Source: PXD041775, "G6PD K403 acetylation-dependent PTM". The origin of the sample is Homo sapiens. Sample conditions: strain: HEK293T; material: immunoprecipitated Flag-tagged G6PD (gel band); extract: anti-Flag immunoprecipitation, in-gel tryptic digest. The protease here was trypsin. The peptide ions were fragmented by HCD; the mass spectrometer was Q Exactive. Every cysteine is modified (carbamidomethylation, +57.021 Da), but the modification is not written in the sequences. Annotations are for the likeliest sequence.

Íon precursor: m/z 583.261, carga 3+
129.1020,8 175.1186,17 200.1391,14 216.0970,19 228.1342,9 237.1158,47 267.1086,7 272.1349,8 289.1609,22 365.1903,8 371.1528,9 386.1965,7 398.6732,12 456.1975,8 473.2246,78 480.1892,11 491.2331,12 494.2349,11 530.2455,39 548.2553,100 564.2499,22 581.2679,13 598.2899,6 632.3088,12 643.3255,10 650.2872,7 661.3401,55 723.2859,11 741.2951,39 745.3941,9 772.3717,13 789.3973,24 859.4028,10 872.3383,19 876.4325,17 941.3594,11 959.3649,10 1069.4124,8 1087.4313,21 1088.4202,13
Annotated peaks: y1 +R 175.1186 | y2 +N 289.1609 | y3 +W[Oxidation] 491.2331 | y4 +G 548.2553 | y5 +I 661.3401 | y6 +Q 789.3973 | y7 +S 876.4325 | b2 +NI 228.1342 | b3 +H 365.1903 | b4 +E 494.2349 | b5 +S 581.2679 | b6 +C 741.2951 | b6(2+) 371.1528 | b7 +M 872.3383 | b8 +S 959.3649 | b8(2+) 480.1892 | b9 +Q 1087.4313 | y2-NH3 272.1349 | y3-H2O 473.2246 | y4-H2O 530.2455 | y6-NH3 772.3717 | y7-NH3 859.4028 | b6-H2O 723.2859 | b8-H2O 941.3594 | b9-H2O 1069.4124 | a2 200.1391 | int(SQ) 216.0970 | int(HE) 267.1086
Top hit: NIHESCMSQIGW[Oxidation]NR
Match confidence: 90%
Next best: none found
PTMs: oxidation on W12; Molecular formula: C71H110N24O24S2; Calculated mass: 1746.7566 Da; Cleavages seen: 12 of 13; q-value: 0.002; Source protein: Glucose-6-phosphate 1-dehydrogenase (G6PD, P11413); Organism: Homo sapiens; Order not fixed by the main ion series: N1-I2